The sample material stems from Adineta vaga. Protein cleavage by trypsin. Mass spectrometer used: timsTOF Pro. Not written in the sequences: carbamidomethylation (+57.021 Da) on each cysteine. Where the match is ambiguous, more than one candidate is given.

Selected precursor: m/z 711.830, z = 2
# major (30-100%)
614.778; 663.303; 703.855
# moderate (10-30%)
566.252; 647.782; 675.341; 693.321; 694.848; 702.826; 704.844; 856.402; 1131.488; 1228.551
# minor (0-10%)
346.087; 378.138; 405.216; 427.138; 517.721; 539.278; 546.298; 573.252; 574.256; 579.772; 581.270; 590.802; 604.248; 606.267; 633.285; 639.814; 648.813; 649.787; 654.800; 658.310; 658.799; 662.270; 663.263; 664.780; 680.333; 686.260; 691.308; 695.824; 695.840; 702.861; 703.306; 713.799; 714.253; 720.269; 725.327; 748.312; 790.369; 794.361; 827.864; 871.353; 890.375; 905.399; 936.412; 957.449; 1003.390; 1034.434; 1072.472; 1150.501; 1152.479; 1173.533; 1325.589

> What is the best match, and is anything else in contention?
PPPPEDDENREK - 99%

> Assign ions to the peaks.
517.721 = y8^2+, 546.298 = y4, 566.252 = y9^2+, 574.256 = b10^2+, 606.267 = y10-NH3^2+, 614.778 = y10^2+, 633.285 = b6, 654.800 = y11-NH3^2+, 658.310 = y5-NH3, 663.303 = y11^2+, 675.341 = y5, 702.826 = precursor-H2O^2+, 703.306 = precursor-NH3^2+, 748.312 = b7, 790.369 = y6, 905.399 = y7, 1034.434 = y8, 1131.488 = y9, 1228.551 = y10, 1325.589 = y11